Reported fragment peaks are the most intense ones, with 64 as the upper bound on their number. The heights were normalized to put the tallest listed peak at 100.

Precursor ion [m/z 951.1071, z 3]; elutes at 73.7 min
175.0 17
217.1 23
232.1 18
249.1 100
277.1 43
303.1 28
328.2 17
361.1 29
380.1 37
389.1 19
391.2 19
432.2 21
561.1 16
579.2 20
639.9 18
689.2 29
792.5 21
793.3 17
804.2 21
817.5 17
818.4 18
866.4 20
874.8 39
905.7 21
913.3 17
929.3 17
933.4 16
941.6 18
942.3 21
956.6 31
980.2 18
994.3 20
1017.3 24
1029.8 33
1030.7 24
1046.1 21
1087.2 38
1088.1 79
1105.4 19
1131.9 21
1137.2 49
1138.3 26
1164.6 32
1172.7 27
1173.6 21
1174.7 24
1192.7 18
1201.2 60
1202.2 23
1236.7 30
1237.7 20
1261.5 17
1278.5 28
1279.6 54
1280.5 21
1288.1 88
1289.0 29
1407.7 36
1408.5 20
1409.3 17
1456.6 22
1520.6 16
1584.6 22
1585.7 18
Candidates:
* YLCAGAVDFYNNLENFNVDKEAGER 99%
Explained intensity: 52% | Cleavages seen: 20 of 24 | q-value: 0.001
Assigned peaks:
| m/z | ion |
|---|---|
| 175.0 | y1 |
| 249.1 | a2 |
| 277.1 | b2 |
| 361.1 | y3 |
| 380.1 | b3 |
| 432.2 | y4 |
| 561.1 | y5 |
| 579.2 | b6 |
| 639.9 | y11++ |
| 689.2 | y6 |
| 804.2 | y7 |
| 874.8 | y15++ |
| 956.6 | y16++ |
| 1017.3 | y9 |
| 1029.8 | y17++ |
| 1087.2 | y18++ |
| 1137.2 | y19++ |
| 1164.6 | y10 |
| 1172.7 | y20++ |
| 1201.2 | y21++ |
| 1236.7 | y22++ |
| 1261.5 | y11-NH3 |
| 1278.5 | y11 |
| 1288.1 | y23++ |
| 1407.7 | y12 |
| 1408.5 | y12 M+1 |
| 1520.6 | y13 |

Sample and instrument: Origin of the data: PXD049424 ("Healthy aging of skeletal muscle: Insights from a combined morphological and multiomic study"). Species: Homo sapiens. Sample conditions: material: skeletal muscle biopsy; clinical group: healthy (no neuromuscular disorder); extract: whole tissue protein lysate, tryptic digest. Protein digestion was performed with trypsin. Fragmentation was carried out by HCD, with Orbitrap Fusion Lumos as the instrument. MS2 resolution: low (0.5 m/z tolerance).